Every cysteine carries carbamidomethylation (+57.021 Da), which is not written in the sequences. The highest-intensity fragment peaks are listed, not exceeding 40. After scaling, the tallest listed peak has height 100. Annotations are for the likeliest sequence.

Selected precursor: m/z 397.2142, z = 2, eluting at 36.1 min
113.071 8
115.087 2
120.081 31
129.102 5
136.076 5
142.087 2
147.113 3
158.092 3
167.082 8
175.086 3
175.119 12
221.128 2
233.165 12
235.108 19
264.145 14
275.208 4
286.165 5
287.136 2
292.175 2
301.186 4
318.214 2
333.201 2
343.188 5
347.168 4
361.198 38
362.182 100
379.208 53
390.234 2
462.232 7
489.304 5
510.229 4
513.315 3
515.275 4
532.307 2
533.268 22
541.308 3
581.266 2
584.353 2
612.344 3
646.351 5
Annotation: {"120.08": "immonium F", "533.27": "y5", "233.17": "a2", "175.12": "y1", "462.23": "y4", "646.35": "y6", "158.09": "y1-NH3", "287.14": "y2-NH3"}
Putative peptide: FLASAER
How sure: 99%
Not ruled out: none found
Modified residues: none | Molecular formula: C35H56N10O11 | Calculated mass: 792.4130 Da | Precursor mass error: +1.1 ppm | Matched intensity: 23% | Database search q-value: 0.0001 | Neutral mass: 792.414 Da | Order taken from the database: S4-E6
Probably mixed in: ARELAAAYGDR/3 at m/z 398.21, with y3 347.17, y4 510.23, b5 541.31, y5 581.27, b6 612.34

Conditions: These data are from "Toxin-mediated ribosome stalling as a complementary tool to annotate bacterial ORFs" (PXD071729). Organism(s): Mycobacterium tuberculosis H37Rv. Protease for the digest: trypsin. Mass spectrometer used: Orbitrap Eclipse.